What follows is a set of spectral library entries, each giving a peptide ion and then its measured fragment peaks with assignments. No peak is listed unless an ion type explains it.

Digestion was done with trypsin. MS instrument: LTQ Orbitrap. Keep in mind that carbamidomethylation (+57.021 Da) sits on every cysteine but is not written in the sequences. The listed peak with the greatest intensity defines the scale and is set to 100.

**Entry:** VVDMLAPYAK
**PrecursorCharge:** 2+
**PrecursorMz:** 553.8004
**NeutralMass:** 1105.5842
#m/e | RelativeIntensity | annotation
136.075 | 4.9 | Y immonium
171.149 | 81.2 | a2
199.144 | 19.1 | b2
200.141 | 4.7 | y2-H2O
218.151 | 19.1 | y2
219.081 | 7.2 | internal DM-CO
233.129 | 9.8 | internal PY-CO
247.074 | 14.0 | internal DM
261.123 | 12.4 | internal PY
314.171 | 26.6 | b3
332.162 | 22.1 | internal APY
346.144 | 5.5 | internal VDM
360.159 | 17.0 | internal DML
381.218 | 9.1 | y3
403.201 | 5.4 | internal APYA
431.197 | 9.1 | internal DMLA
478.268 | 100.0 | y4
549.304 | 30.8 | y5
662.382 | 17.4 | y6
793.428 | 13.8 | y7
908.453 | 50.5 | y8
$$$$
How sure: 99%